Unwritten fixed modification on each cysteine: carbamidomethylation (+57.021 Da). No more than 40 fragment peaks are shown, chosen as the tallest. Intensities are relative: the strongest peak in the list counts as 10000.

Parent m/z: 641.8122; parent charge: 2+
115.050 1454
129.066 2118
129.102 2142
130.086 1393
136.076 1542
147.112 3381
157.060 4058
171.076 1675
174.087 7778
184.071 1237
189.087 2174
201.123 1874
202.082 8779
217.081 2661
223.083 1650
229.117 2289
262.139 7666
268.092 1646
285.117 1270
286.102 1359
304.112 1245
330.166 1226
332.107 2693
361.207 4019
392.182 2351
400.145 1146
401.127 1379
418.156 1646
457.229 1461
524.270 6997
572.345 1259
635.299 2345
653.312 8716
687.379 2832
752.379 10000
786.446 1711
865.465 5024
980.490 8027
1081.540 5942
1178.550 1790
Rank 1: NSTDLVEYVDK
Confidence: 0.99
Also possible: none close
Molecular formula: C55H87N13O22 | Order taken from the database: N1-S2
Matched peaks: y1 at 147.112, y2 at 262.139, y3 at 361.207, y4 at 524.270, y5 at 653.312, y6 at 752.379, y7 at 865.465, y8 at 980.490, y9 at 1081.540, b2 at 202.082, b4 at 418.156, y1-H2O at 129.102, y1-NH3 at 130.086, y5-H2O at 635.299, b2-H2O at 184.071, b3-H2O at 285.117, b3-NH3 at 286.102, b4-H2O at 400.145, b4-NH3 at 401.127, a2 at 174.087, int ST-H2O at 171.076, int ST at 189.087, int DL-CO at 201.123, int TD at 217.081, int DL at 229.117, int STD at 304.112, int TDL at 330.166, int VEY at 392.182, int DLVE at 457.229, Imm-Y at 136.076

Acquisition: The sample was obtained from Homo sapiens. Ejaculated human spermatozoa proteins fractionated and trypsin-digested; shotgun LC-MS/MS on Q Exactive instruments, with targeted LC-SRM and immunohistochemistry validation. Sample details: material: ejaculated spermatozoa. Proteolysis: trypsin. Fragmentation was done with HCD.